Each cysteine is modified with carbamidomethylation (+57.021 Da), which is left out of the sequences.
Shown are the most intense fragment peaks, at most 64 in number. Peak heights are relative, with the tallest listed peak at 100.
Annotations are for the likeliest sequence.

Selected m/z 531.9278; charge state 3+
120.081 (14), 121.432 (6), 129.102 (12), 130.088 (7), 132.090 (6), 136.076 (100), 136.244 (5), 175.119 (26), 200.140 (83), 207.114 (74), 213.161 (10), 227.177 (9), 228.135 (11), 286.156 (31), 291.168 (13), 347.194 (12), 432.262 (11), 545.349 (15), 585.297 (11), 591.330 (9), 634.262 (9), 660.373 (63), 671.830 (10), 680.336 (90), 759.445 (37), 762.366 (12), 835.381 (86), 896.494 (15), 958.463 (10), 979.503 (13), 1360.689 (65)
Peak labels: immonium Y (136.08), y12++ (680.34), a2 (207.11), y6 (660.37), y7 (759.45), y1 (175.12), y8 (896.49), y5 (545.35), y4 (432.26), y10-H2O++ (585.30), y12-NH3++ (671.83)
What it could be:
- AYGDQYHVN[Deamidated]LTGVR [almost certain]
Precursor neutral mass: 1592.762 Da

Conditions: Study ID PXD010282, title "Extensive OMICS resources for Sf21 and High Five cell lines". Organisms in this study: Spodoptera frugiperda and Trichoplusia ni. Conditions of this sample: strain: High Five; material: cells; extract: tryptic peptides, high pH reversed-phase prefractionated; method: MaxQuant Andromeda peak list, HCD FTMS. The digest was prepared with trypsin. Fragment m/z values are singly charged equivalents where a charge could be assigned, and as recorded otherwise.